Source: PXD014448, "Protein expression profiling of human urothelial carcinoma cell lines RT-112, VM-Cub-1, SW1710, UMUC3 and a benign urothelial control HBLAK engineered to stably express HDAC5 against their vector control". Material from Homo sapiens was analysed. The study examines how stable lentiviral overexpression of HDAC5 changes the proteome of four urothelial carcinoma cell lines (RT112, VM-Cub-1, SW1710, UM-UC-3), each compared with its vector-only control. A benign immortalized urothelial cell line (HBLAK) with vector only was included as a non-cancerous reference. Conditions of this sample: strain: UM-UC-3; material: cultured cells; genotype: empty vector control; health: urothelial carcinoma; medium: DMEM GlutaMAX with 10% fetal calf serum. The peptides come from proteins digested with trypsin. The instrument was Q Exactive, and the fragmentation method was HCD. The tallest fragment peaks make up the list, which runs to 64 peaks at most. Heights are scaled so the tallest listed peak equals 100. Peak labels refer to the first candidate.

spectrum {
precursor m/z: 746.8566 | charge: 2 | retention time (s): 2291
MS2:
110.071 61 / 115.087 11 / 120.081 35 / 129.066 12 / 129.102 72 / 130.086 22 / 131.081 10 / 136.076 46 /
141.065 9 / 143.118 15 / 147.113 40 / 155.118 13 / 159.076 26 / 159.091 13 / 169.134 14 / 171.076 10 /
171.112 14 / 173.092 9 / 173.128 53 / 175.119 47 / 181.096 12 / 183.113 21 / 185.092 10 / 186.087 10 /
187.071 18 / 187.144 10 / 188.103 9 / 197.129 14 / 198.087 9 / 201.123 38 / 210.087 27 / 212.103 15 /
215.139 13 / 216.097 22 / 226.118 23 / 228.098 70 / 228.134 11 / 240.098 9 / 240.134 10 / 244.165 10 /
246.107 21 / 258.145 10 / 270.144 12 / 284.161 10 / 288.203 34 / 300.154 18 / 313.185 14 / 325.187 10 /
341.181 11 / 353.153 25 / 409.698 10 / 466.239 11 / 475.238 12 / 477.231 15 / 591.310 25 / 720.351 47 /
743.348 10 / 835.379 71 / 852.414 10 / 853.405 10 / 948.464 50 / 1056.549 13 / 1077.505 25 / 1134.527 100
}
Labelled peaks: y1 +R at 175.12, y2 +L at 288.20, y5 +SSE at 591.31, y6 +E at 720.35, y7 +D at 835.38, y8 +I at 948.46, y9 +E at 1077.51, y10 +G at 1134.53, b2 +AS at 159.08, b3 +S at 246.11, b2-H2O at 141.07, b3-H2O at 228.10, b4-H2O at 341.18, a2 at 131.08, internal SLG-H2O at 240.13, internal SLG at 258.15, internal LGE at 300.15
Suggested sequence: ASSLGEIDESSELR 99%
Calculated mass: 1491.7053 Da; Precursor mass error: -4.4 ppm; Intensity explained: 40%